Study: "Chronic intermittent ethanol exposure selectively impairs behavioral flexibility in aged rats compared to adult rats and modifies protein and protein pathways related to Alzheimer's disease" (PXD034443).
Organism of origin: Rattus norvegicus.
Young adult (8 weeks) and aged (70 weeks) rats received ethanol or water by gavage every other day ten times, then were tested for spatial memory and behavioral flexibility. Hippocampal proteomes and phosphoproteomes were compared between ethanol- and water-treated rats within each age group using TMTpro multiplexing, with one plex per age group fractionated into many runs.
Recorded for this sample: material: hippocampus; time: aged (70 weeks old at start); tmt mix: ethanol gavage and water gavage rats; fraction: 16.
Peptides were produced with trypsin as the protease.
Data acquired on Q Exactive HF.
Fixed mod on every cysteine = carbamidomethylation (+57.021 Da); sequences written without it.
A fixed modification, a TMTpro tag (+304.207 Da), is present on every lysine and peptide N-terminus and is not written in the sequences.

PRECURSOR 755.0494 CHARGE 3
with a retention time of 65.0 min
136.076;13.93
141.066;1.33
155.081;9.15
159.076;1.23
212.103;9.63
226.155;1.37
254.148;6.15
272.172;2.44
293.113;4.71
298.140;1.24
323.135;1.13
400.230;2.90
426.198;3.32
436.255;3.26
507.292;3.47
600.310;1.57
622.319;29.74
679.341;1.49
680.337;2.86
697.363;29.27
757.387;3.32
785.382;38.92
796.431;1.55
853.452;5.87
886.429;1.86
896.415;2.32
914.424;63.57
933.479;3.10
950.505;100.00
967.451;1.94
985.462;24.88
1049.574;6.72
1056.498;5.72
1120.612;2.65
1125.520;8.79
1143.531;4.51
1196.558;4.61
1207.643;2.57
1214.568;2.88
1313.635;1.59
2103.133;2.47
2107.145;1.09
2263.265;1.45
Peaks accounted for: immonium Y 136.076, internal AS-H2O 141.066, internal PG 155.081, internal AS 159.076, internal VPG 254.148, y2 272.172, internal YE 293.113, internal PAE 298.140, y3 400.230, internal PAEQ 426.198, b1 436.255, b2 507.292, y5 600.310, b3 622.319, y6-NH3 680.337, y6 697.363, a4 757.387, b4 785.382, y7 796.431, y8 853.452, a5 886.429, b5-H2O 896.415, b5 914.424, y9-NH3 933.479, y9 950.505, b6-H2O 967.451, b6 985.462, y10 1049.574, b7 1056.498, y11 1120.612, b8-H2O 1125.520, b8 1143.531, b9-H2O 1196.558, y12 1207.643, b9 1214.568, b10 1313.635
Ranking:
* MADYEAASAVPGVPAEQPR (99%)
Mods: only the fixed ones | Chemical formula: C92[13C]7H156N24[15N]2O32S | Explained intensity: 96% | Organism: Rattus norvegicus | Precursor neutral mass: 2262.126 Da | Residues whose order the peaks leave open: A15-E16, P18-R19